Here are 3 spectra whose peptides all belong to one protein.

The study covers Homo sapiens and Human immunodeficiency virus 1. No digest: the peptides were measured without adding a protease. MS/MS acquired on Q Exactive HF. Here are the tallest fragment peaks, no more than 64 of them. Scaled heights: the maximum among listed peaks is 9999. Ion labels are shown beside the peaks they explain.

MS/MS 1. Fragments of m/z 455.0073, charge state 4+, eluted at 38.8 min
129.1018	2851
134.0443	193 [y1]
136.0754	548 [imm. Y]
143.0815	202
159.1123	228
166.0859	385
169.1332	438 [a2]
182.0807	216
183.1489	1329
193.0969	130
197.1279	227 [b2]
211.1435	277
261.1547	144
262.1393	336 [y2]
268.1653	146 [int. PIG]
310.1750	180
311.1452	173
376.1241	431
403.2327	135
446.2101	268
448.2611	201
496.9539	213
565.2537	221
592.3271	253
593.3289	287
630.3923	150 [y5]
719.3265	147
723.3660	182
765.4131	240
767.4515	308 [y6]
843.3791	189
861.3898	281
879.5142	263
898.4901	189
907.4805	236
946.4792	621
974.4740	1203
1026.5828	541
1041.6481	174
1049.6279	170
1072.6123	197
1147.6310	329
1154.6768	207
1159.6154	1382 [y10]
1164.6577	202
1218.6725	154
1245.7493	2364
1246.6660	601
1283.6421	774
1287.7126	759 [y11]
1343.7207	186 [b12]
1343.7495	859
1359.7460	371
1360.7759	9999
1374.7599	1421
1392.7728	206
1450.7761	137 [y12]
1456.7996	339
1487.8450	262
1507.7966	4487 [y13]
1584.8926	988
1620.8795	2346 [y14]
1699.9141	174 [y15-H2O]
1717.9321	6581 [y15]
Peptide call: VPIGYKGSTFHRVIKD
Conf.: 0.99

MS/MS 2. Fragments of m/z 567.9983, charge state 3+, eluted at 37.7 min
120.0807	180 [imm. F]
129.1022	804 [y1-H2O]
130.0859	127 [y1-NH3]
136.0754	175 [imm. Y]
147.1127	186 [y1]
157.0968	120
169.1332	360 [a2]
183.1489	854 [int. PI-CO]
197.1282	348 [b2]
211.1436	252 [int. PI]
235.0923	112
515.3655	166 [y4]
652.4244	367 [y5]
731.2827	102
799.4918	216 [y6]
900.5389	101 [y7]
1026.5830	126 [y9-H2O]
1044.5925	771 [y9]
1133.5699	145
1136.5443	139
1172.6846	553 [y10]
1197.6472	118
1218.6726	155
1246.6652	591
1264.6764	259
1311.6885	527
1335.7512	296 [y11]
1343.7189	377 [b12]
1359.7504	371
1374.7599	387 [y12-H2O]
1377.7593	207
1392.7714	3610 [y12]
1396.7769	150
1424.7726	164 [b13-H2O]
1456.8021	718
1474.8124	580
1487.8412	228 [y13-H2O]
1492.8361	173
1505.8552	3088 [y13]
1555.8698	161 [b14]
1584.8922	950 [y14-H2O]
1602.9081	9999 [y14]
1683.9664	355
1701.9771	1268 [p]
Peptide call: VPIGYKGSTFHRVIK
Conf.: 0.99

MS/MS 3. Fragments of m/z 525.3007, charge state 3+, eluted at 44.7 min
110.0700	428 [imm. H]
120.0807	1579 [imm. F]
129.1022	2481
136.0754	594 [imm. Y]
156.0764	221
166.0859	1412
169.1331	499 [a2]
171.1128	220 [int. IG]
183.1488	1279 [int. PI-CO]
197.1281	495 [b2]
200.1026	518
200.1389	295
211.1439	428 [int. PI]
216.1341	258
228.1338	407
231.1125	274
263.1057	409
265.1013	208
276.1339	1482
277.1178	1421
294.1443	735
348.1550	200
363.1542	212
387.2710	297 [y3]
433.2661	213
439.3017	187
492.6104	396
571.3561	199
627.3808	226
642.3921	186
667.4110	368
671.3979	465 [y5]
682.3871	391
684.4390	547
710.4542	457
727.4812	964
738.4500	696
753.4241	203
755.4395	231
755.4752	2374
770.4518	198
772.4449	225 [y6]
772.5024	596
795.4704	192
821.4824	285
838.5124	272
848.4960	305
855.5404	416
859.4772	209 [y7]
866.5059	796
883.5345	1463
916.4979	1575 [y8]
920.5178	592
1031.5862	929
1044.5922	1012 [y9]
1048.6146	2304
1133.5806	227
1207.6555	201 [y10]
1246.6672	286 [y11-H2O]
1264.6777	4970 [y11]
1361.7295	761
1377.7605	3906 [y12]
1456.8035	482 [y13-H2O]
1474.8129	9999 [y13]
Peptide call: VPIGYKGSTFHRVI
Conf.: 0.99
Probably co-isolated: KSKLNLAQF, 2+, precursor 524.81. Ions: y1 166.0859, b2 216.1341, y2 294.1443, b5 571.3561, b6 684.4390, b7 755.4752, b8 883.5345, y8 920.5178

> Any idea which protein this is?
Peptidyl-prolyl cis-trans isomerase H (PPIH, O43447, Homo sapiens).

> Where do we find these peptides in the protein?
VPIGYKGSTFHRVI (56-69), VPIGYKGSTFHRVIK (56-70), VPIGYKGSTFHRVIKD (56-71).

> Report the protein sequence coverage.
9% (16 of 177 residues).